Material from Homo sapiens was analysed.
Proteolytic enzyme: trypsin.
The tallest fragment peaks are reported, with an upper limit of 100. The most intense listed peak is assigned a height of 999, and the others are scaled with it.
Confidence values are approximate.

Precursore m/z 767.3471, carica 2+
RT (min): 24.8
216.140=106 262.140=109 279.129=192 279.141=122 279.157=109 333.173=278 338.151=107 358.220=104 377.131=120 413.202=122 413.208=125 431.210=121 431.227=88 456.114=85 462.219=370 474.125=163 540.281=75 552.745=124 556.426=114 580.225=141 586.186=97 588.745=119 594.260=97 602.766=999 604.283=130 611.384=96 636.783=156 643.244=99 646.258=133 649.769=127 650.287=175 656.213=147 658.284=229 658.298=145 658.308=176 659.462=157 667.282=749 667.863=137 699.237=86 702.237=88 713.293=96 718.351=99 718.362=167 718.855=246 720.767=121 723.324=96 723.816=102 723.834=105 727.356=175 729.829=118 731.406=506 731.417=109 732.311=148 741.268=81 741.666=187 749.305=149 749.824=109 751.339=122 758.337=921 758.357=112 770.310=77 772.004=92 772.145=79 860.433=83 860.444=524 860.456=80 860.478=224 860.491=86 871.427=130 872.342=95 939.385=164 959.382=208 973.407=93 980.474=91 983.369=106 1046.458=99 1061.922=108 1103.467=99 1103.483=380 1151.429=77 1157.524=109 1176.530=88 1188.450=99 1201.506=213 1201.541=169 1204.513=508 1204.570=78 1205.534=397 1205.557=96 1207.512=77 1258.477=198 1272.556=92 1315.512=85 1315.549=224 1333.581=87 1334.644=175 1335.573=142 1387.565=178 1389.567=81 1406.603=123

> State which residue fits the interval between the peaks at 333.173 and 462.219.
That is a gap of 129.046, so it matches glutamate (E) (residue mass 129.043).

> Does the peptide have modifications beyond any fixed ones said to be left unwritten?
Yes. Present: phosphorylation on Y5.

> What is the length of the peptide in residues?
12 residues.

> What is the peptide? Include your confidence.
SLETY[+79.9663]ERLEADK - confident, 99%

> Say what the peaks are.
262.140 -> y2, 333.173 -> y3, 462.219 -> y4, 731.406 -> y6, 860.444 -> y7, 1103.483 -> y8, 1204.513 -> y9, 602.766 -> y9^2, 1333.581 -> y10, 667.282 -> y10^2, 723.834 -> y11^2, 431.210 -> b4, 959.382 -> b7, 1201.506 -> b9, 1272.556 -> b10, 636.783 -> b10^2, 1387.565 -> b11, 594.260 -> y9-17^2, 1315.549 -> y10-18, 658.284 -> y10-18^2, 413.202 -> b4-18, 718.362 -> precursor-98^2, 758.337 -> precursor-18^2, 456.114 -> ETY[+79.9663]-18 internal, 474.125 -> ETY[+79.9663] internal

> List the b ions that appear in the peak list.
b4, b7, b9, b10 and b11.

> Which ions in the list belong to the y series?
y2, y3, y4, y6, y7, y8, y9, y10 and y11.

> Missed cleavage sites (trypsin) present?
1 (after R7).

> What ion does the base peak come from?
You are looking at y9^2 at m/z 602.766, which corresponds to the last 9 residues (TYERLEADK), charge 2+.